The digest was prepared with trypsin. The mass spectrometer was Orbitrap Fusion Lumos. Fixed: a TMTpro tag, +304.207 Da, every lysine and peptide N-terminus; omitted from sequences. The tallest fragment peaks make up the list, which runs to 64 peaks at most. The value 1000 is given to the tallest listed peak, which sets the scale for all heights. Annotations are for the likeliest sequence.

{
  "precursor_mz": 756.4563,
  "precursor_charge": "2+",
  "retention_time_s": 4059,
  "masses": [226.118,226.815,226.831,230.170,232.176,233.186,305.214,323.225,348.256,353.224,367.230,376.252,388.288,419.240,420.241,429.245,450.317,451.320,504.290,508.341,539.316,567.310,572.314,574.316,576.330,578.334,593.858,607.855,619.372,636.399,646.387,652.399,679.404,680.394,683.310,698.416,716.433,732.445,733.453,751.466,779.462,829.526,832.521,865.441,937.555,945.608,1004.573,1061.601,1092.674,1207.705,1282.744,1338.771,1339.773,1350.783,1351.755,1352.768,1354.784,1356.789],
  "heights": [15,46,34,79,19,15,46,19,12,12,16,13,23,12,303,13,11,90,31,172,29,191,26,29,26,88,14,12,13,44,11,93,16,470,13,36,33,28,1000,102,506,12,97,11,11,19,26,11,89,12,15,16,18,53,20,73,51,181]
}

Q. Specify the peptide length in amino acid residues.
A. 8 residues in total.

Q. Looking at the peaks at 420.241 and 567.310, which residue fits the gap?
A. The gap comes to 147.069. The residue that fits is phenylalanine (F), residue mass 147.068.

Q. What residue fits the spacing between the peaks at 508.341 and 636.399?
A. The gap comes to 128.058. The residue that fits is glutamine (Q), residue mass 128.059.

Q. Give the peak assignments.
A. {"y1 +K": 451.320, "y2 +G": 508.341, "y3 +Q": 636.399, "y4 +P": 733.453, "y4^2": 367.230, "y5 +V": 832.521, "y6 +L": 945.608, "y7 +F": 1092.674, "b1 +N[+0.9840]": 420.241, "b2 +F": 567.310, "b3 +L": 680.394, "b4 +V": 779.462, "b6 +PQ": 1004.573, "b7 +G": 1061.601, "y3-NH3": 619.372, "y4-NH3": 716.433, "a2": 539.316, "a3": 652.399, "a4": 751.466, "internal-PQ": 226.118, "whole tag": 305.214}

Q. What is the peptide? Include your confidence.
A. N[+0.9840]FLVPQGK - 0.99

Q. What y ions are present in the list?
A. y1, y2, y3, y4, y5, y6 and y7.